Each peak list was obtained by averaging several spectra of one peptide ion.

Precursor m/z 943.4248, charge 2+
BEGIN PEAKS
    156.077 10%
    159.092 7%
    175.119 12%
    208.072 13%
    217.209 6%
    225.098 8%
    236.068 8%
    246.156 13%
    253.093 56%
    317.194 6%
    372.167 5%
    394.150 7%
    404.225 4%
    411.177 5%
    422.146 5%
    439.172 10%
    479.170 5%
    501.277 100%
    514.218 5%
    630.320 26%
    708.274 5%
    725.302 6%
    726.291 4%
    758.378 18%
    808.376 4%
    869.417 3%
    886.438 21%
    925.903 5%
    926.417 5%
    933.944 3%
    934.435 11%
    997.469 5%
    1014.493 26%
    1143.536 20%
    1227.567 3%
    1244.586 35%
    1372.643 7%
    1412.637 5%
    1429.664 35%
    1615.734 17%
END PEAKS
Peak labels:
| m/z | ion |
|---|---|
| 501.277 | y5 |
| 253.093 | b2-H2O |
| 1244.586 | y11 |
| 1429.664 | y13 |
| 630.320 | y6 |
| 1014.493 | y9 |
| 886.438 | y8 |
| 1143.536 | y10 |
| 758.378 | y7 |
| 1615.734 | y14 |
| 246.156 | y2 |
| 175.119 | y1 |
| 439.172 | b3-H2O |
| 159.092 | W immonium |
| 1372.643 | y12 |
| 317.194 | y3 |
| 725.302 | b6-H2O |
| 1412.637 | y13-NH3 |
| 997.469 | y9-NH3 |
| 372.167 | int WGQ |
| 514.218 | int EQQQ |
| 404.225 | y4 |
| 808.376 | y14++ |
| 1227.567 | y11-NH3 |
| 869.417 | y8-NH3 |
Leading candidate: [+42.0106]-NNWGQTEQQQEPSAAR, high
Species: Escherichia coli | Order not shown by the fragments: N1-N2

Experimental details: The material is from Escherichia coli. Fragmented by HCD.